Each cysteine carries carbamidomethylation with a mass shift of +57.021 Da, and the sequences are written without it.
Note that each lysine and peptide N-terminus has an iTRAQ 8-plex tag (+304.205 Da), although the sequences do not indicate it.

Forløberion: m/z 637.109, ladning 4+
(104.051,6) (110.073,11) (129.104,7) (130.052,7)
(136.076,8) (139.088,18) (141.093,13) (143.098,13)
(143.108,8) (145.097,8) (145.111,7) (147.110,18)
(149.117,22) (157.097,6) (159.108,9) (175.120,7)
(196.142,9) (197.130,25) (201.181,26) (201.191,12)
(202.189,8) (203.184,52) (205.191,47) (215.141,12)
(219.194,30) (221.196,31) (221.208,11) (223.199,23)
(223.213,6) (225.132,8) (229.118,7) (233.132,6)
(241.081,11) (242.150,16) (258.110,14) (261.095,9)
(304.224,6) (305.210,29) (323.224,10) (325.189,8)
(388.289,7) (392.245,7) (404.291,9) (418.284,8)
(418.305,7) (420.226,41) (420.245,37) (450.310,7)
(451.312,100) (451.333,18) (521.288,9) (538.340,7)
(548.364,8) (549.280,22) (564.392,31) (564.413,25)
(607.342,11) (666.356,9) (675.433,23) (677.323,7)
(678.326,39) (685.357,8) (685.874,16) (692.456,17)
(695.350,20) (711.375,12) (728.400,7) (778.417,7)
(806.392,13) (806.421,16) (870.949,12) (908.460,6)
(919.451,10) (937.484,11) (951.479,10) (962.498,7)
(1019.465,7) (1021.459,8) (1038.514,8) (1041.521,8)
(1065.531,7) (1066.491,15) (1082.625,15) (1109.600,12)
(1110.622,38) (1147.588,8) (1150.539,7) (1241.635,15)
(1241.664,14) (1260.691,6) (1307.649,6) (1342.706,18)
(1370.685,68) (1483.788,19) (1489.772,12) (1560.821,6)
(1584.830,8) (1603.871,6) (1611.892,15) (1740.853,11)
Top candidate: DEEKMEIQEIQLK (tentative); else DEEKMELQEIQLK (tentative)
Neutral mass: 2544.407 Da
Fragment matches for the leading candidate:
451.312  y1+
1370.685  b6+
678.326  b3+
1110.622  b4+
420.245  b1+
564.392  y2+
305.210  cleaved tag
675.433  y3-NH3+
549.280  b2+
1483.788  b7+
1342.706  a6+
692.456  y3+
806.421  b8++
1082.625  a4+
1241.664  b5+
870.949  b9++
521.288  a2+
392.245  a1+
104.051  imm M

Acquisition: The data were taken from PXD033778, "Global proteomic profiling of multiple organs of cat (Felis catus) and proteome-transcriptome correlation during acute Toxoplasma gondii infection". Organism: Felis catus. Sample conditions: time: 7 days post-infection. Digest: trypsin. MS/MS acquired on TripleTOF 5600.